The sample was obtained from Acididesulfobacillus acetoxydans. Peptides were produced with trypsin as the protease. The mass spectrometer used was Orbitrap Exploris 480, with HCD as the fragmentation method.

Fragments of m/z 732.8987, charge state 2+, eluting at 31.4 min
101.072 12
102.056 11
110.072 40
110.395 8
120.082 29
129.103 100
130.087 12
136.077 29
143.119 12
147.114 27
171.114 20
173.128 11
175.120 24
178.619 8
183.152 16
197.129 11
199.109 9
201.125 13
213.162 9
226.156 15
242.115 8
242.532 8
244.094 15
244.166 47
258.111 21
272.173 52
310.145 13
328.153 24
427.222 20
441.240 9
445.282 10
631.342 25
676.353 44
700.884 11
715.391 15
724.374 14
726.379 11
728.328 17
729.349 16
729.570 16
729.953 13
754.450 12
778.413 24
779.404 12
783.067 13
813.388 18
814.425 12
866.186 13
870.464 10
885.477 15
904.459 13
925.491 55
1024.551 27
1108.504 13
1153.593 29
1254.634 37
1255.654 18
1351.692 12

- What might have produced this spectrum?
  IPTEVFFGEGQLK
Confidence: confident
Alternatives: nothing close

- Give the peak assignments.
  147.114 (y1+), 445.282 (y4+), 631.342 (y6+), 778.413 (y7+), 925.491 (y8+), 1024.551 (y9+), 1153.593 (y10+), 1254.634 (y11+), 1351.692 (y12+), 676.353 (y12++), 441.240 (b4+), 129.103 (y1-H2O+), 130.087 (y1-NH3+), 183.152 (a2+), 724.374 (prec-NH3++), 244.094 (int GEG), 328.153 (int PTE), 427.222 (int PTEV), 101.072 (imm Q), 102.056 (imm E), 120.082 (imm F)

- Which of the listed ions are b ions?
  b4.

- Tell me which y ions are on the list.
  y1, y4, y6, y7, y8, y9, y10, y11 and y12.

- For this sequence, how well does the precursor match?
  From the calculated m/z, 732.8903, an error of +11.5 ppm follows.

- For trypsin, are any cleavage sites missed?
  None.